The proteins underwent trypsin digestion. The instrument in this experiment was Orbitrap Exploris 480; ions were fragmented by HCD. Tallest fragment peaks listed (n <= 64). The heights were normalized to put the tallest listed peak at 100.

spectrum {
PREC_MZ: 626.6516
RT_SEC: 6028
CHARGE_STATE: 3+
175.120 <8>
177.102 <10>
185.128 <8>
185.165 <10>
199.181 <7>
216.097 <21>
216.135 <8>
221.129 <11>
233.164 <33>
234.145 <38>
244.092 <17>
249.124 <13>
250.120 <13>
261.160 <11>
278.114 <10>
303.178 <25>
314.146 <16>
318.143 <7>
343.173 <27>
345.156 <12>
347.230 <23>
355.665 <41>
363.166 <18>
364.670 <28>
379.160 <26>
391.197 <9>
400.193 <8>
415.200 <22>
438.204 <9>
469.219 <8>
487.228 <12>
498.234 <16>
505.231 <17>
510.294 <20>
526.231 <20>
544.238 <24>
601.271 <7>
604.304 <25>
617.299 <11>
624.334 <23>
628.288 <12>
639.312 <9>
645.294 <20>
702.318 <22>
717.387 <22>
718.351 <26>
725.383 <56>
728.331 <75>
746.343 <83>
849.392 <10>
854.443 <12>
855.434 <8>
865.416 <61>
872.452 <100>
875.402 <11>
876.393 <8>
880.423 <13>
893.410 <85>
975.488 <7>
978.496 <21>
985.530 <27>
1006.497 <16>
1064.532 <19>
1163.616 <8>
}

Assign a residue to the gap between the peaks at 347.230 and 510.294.
The match is tyrosine (Y): gap 163.064, residue mass 163.063.

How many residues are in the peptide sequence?
The peptide is 17 residues long.

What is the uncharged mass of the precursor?
1876.933 Da, i.e. (m/z − 1.00728) × 3.

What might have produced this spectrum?
  RADGSGTTFIFTNYLSK (99%)

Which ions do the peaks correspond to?
216.097 -> internal-TN; 216.135 -> y(2)-H2O; 221.129 -> internal-TF-CO; 233.164 -> internal-FI-CO; 234.145 -> y(2); 244.092 -> internal-ADG; 249.124 -> internal-TF; 250.120 -> internal-NY-CO; 261.160 -> internal-FI; 278.114 -> internal-NY; 314.146 -> b(7)-H2O²⁺; 343.173 -> b(3); 345.156 -> internal-FTN-H2O; 347.230 -> y(3); 363.166 -> internal-FTN; 364.670 -> b(8)-H2O²⁺; 379.160 -> internal-TNY; 391.197 -> internal-NYL; 400.193 -> b(4); 438.204 -> b(9)-H2O²⁺; 469.219 -> b(5)-H2O; 487.228 -> b(5); 510.294 -> y(4); 526.231 -> b(6)-H2O; 617.299 -> a(7); 624.334 -> y(5); 645.294 -> b(7); 718.351 -> a(8); 725.383 -> y(6); 728.331 -> b(8)-H2O; 746.343 -> b(8); 854.443 -> y(7)-H2O; 855.434 -> y(7)-NH3; 865.416 -> a(9); 872.452 -> y(7); 875.402 -> b(9)-H2O; 876.393 -> b(9)-NH3; 893.410 -> b(9); 978.496 -> a(10); 985.530 -> y(8); 1006.497 -> b(10)

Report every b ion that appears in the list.
b3, b4, b5, b7, b8, b9 and b10.

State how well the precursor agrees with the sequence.
theoretical_mz=626.6513; error=+0.6 ppm.

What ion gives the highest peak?
m/z 872.452 represents y(7), namely the last 7 residues (FTNYLSK), charge 1+.